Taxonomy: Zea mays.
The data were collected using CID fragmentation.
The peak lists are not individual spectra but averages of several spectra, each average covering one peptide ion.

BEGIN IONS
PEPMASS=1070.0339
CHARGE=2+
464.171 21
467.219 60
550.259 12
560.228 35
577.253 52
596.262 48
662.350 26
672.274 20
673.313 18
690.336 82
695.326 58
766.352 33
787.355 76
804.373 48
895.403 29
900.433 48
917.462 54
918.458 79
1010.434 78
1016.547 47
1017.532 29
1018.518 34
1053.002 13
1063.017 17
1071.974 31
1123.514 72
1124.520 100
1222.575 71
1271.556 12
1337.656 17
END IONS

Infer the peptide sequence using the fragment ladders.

With a charge of 2+, the precursor at m/z 1070.0339 amounts to 2138.053 Da as a neutral molecule.

With water plus a proton (19.018) as the starting point, the y ladder from the C-terminus reads:
y? 467.219: +448.201 = a stretch that the mass alone does not identify
y? 596.262: +129.043 = E
y? 695.326: +99.064 = V
y? 766.352: +71.026 = A
y? 895.403: +129.051 = E
y? 1010.434: +115.031 = D
y? 1123.514: +113.080 = L/I
y? 1222.575: +99.061 = V
Difference between MH+ and the last y ion: 916.49 = a stretch that the mass alone does not identify

b ions, from the N-terminus, starting at a proton (1.007):
b? 464.171: +463.164 = a stretch that the mass alone does not identify
b? 577.253: +113.082 = L/I
b? 690.336: +113.083 = L/I
b? 804.373: +114.037 = N
b? 917.462: +113.089 = L/I

Combined: <463.164>LLNLVLDEAVE<448.201>. These steps give only the mass of each gap. Leu and Ile weigh the same, so both are written L.

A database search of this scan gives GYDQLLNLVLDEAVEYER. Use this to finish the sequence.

463.164 Da is GYDQ, whose residues add up to 463.170.
448.201 Da is YER, whose residues add up to 448.207.
The whole peptide comes to 2138.053 Da, against 2138.053 measured.

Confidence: very high, 99%
Fragment assignments: 464.171 [b4] | 467.219 [y3] | 560.228 [b5-NH3] | 577.253 [b5] | 596.262 [y4] | 662.350 [a6] | 673.313 [b6-NH3] | 690.336 [b6] | 695.326 [y5] | 766.352 [y6] | 787.355 [b7-NH3] | 804.373 [b7] | 895.403 [y7] | 900.433 [b8-NH3] | 917.462 [b8] | 1010.434 [y8] | 1123.514 [y9] | 1124.520 [y9 isotope] | 1222.575 [y10]